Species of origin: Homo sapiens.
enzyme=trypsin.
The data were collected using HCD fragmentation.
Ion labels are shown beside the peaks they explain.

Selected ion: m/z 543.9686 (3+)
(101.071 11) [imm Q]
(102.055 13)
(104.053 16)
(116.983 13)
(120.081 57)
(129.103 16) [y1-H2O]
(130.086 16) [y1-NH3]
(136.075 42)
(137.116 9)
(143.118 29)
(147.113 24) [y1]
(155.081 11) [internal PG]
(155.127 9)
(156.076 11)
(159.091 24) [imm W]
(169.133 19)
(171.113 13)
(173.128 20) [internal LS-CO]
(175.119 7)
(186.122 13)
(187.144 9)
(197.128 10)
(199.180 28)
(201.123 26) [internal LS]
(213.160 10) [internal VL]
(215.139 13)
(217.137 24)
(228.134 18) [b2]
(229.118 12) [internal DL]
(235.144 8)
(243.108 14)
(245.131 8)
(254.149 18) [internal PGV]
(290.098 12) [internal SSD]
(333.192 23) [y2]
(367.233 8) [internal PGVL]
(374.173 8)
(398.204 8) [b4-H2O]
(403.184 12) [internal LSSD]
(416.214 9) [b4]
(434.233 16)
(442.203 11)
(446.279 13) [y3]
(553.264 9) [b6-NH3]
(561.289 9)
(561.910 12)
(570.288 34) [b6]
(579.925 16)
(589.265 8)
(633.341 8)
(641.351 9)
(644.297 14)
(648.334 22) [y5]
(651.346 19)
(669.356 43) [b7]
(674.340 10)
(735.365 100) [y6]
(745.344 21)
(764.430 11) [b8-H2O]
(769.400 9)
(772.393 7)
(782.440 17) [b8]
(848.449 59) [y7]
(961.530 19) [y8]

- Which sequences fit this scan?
  VQTSPGVLLSSDLWK - 99%

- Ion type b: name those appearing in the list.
  b2, b4, b6, b7 and b8.

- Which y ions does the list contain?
  y1, y2, y3, y5, y6, y7 and y8.

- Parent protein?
  Calpain-13 (CAPN13, Q6MZZ7), residues 580 to 594.